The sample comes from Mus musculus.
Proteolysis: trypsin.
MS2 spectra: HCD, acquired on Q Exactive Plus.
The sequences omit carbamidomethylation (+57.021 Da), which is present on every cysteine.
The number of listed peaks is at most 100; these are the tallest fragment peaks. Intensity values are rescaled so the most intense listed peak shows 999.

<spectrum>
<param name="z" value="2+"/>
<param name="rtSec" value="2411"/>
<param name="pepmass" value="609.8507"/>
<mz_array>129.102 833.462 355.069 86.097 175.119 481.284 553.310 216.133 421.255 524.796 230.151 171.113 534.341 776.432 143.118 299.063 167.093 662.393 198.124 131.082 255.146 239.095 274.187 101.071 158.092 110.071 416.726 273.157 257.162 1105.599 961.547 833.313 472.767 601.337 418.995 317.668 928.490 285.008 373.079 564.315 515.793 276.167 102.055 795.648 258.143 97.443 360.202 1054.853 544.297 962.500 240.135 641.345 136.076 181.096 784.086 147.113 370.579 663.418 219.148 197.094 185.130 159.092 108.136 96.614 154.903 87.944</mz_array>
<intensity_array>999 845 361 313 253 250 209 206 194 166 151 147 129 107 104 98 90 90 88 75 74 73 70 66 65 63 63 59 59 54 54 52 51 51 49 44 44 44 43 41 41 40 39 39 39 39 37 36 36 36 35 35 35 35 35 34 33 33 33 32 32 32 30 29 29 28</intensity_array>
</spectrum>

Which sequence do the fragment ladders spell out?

With a charge of 2+, the precursor at m/z 609.8507 amounts to 1217.687 Da as a neutral molecule.

The y series is read from the C-terminus and starts from water plus a proton (19.018):
y1 175.119: +156.101 = R
y2 274.187: +99.068 = V
y3 421.255: +147.068 = F
y4 534.341: +113.086 = L/I
y5 662.393: +128.052 = Q
y6 776.432: +114.039 = N
y7 833.462: +57.030 = G
y8 961.547: +128.085 = K
y10 1105.599: +144.052 = possibly G + S (order not shown)
Delta mass, final y ion to intact peptide (MH+): 113.10 = L/I

The b-ion series, read from the N-terminus, with a start of 1.007 (one proton):
b2 171.113: +170.106 = possibly A + V, or G + L/I (order not shown)
b3 258.143: +87.030 = S

The complement of y 1105.599 lies 57.01 from b 171.113: G

Record: peptide LGSKGNQIFVR, matched; mass 1217.688 Da, calculated. The ladders do not distinguish L from I.

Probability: 99%
Explained peaks: y1 +R (175.119), y2 +V (274.187), y3 +F (421.255), y4 +I (534.341), y5 +Q (662.393), y6 +N (776.432), y7 +G (833.462), y8 +K (961.547), y8²⁺ (481.284), y9²⁺ +S (524.796), y10 +G (1105.599), y10²⁺ (553.310), b2 +LG (171.113), b3 +S (258.143), y1-NH3 (158.092), y2-NH3 (257.162), y8-NH3²⁺ (472.767), y9-H2O²⁺ (515.793), y10-H2O²⁺ (544.297), b3-H2O (240.135), b9-NH3 (928.490), a2 (143.118), a3 (230.151), parent-NH3²⁺ (601.337), internal SK-H2O (198.124), internal SK (216.133), internal GSK-H2O (255.146), internal GSK (273.157), imm(L/I) (86.097), imm(Q) (101.071)